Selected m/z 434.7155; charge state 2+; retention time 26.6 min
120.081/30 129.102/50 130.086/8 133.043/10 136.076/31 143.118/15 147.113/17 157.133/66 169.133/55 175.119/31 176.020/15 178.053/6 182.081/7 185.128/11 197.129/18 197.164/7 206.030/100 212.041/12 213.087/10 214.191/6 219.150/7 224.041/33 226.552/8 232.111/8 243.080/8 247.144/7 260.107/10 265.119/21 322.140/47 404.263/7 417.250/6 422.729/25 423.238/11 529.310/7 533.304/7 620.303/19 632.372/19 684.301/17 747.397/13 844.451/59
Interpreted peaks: 147.113 -> y1, 684.301 -> y5, 185.128 -> b2, 129.102 -> y1-H2O, 130.086 -> y1-NH3, 620.303 -> y5-CH4SO, 157.133 -> a2, 120.081 -> imm(F)
Putative IDs:
#1 AIFNEM(+15.99)K (confidence 0.85)
Error: +0.5 ppm
Share of listed intensity explained: 26%
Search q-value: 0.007
Source protein: FAD:protein FMN transferase (Ferpe_1092, H9UCF4)
Residues: 70-76
Organism: Fervidobacterium pennivorans
Neutral mass: 867.416 Da

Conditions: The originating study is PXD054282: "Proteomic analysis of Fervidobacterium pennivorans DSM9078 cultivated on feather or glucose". Sample organism: Fervidobacterium pennivorans DSM 9078. The sample: strain: DSM 9078; genome: CP003260. Proteins were subjected to digestion with trypsin. Spectra from Orbitrap Exploris 480.